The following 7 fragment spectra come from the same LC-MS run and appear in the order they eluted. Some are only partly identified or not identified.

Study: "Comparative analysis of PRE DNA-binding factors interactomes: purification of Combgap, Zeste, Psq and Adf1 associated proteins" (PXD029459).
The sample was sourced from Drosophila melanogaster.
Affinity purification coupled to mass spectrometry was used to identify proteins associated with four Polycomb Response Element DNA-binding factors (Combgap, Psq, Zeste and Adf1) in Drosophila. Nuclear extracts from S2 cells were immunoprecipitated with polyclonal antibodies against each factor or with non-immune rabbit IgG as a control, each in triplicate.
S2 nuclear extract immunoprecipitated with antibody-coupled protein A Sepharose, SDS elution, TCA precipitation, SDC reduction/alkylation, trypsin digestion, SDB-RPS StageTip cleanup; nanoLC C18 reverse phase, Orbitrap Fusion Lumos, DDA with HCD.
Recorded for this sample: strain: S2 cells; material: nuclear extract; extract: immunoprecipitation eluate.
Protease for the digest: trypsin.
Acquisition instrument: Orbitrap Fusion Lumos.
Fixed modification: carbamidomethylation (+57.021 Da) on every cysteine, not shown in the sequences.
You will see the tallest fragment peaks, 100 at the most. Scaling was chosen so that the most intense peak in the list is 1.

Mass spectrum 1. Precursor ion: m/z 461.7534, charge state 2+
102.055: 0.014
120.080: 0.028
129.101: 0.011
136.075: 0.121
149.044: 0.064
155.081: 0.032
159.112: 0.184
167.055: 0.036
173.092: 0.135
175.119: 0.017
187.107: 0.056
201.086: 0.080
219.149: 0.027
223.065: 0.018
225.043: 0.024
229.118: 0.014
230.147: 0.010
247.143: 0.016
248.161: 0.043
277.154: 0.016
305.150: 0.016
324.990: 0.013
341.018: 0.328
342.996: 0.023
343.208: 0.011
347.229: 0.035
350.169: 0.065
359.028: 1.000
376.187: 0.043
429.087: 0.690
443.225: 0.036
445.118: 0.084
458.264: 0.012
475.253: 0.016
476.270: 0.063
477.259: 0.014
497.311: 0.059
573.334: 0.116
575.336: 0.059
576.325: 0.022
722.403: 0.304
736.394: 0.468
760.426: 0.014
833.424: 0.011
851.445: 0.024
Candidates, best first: unidentified
Measured neutral mass: 921.492 Da

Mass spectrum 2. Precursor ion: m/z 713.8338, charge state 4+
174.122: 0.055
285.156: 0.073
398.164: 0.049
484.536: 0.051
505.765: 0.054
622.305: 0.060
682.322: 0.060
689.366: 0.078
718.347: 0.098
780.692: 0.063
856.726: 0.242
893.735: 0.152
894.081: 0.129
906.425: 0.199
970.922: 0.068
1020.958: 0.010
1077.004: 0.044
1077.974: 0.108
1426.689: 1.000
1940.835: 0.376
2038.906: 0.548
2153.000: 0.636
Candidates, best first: no peptide assigned
Measured neutral mass: 2851.306 Da

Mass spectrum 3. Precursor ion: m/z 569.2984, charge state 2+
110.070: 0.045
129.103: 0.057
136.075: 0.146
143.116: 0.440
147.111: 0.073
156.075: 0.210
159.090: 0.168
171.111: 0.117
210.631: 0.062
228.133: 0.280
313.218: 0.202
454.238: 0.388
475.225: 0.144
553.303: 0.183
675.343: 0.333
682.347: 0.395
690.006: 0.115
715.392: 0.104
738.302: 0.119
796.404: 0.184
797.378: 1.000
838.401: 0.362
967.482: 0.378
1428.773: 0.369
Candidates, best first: not identified
Measured neutral mass: 1136.582 Da

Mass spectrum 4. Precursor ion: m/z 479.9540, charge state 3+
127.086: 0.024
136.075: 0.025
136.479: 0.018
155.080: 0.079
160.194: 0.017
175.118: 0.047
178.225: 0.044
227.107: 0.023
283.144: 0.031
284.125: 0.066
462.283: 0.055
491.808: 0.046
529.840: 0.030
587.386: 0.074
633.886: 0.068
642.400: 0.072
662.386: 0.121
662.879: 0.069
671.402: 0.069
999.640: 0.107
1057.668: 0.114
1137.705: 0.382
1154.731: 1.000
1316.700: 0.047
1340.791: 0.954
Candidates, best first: no confident match
Measured neutral mass: 1436.840 Da

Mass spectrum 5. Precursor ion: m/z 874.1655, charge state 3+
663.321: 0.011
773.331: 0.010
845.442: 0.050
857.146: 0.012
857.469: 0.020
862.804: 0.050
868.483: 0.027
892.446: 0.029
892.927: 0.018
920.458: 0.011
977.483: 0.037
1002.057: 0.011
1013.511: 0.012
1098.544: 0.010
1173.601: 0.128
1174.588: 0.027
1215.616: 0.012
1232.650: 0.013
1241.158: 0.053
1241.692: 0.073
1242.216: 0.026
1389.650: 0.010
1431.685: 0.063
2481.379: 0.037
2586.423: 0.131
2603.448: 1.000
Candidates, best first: no confident match
Measured neutral mass: 2619.475 Da

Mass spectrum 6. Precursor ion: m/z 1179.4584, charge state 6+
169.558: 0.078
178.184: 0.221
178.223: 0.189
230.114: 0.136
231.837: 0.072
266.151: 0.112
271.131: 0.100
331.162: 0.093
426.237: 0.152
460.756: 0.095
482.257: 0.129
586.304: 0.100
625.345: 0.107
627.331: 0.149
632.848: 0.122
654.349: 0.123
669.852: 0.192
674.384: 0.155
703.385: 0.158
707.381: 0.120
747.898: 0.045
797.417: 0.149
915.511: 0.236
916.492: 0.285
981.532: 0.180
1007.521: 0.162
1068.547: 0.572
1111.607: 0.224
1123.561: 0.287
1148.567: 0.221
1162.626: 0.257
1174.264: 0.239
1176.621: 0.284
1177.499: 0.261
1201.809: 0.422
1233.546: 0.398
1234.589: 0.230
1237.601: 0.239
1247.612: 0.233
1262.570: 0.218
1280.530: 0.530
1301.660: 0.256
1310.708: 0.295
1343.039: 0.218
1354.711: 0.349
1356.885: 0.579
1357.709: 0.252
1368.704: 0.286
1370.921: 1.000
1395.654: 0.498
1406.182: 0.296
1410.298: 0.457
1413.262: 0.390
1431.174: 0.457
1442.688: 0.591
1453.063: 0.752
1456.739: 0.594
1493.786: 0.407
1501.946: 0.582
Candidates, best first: no confident match
Measured neutral mass: 7070.707 Da

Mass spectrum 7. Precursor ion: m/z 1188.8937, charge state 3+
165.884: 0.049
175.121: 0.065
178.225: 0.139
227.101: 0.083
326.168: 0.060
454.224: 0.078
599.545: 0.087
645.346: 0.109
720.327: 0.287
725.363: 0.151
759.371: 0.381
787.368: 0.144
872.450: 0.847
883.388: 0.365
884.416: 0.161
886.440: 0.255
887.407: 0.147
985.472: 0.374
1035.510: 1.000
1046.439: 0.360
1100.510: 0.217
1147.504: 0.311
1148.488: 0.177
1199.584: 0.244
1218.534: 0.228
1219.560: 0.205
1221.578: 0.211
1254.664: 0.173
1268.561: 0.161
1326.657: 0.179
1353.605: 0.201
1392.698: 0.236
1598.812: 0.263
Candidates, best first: no peptide assigned
Measured neutral mass: 3563.659 Da